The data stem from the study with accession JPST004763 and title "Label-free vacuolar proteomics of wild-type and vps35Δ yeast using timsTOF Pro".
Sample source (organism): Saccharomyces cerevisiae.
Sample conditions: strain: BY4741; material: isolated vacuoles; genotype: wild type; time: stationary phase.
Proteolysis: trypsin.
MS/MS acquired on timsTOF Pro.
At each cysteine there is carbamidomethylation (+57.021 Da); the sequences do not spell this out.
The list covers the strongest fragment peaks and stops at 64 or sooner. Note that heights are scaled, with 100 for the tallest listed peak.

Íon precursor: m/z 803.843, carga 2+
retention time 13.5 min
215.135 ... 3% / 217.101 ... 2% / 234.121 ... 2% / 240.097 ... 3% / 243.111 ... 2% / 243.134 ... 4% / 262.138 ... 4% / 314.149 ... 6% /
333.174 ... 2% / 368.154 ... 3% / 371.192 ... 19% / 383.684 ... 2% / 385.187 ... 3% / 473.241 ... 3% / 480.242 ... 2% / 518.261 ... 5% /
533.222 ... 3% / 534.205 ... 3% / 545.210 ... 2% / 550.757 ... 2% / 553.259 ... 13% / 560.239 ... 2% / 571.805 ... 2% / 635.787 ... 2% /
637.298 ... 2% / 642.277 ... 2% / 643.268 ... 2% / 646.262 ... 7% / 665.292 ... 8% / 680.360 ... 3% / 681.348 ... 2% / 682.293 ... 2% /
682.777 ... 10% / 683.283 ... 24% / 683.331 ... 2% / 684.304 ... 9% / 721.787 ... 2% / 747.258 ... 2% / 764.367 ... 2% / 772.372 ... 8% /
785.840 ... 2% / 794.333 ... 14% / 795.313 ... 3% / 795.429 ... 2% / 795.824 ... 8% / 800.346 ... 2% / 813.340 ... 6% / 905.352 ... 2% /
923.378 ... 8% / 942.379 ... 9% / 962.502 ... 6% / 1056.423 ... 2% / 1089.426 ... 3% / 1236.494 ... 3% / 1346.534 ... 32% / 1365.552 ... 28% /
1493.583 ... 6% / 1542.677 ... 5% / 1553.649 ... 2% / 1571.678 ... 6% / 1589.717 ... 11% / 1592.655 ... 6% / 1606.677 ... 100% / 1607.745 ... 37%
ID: IEQFM(ox)EEMYQDK 99%
Modified residues: oxidation on M5 | Bond coverage: 9 of 11 | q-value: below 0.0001
What each peak is:
262.138 → y2
553.259 → y4
684.304 → y5
813.340 → y6
942.379 → y7
1089.426 → y8
545.210 → y8^2
1236.494 → y9
682.777 → y10^2
1493.583 → y11
243.134 → b2
371.192 → b3
518.261 → b4
665.292 → b5
794.333 → b6
923.378 → b7
1346.534 → y10-H2O
215.135 → a2
637.298 → a5
795.313 → parent-NH3^2
1606.677 → parent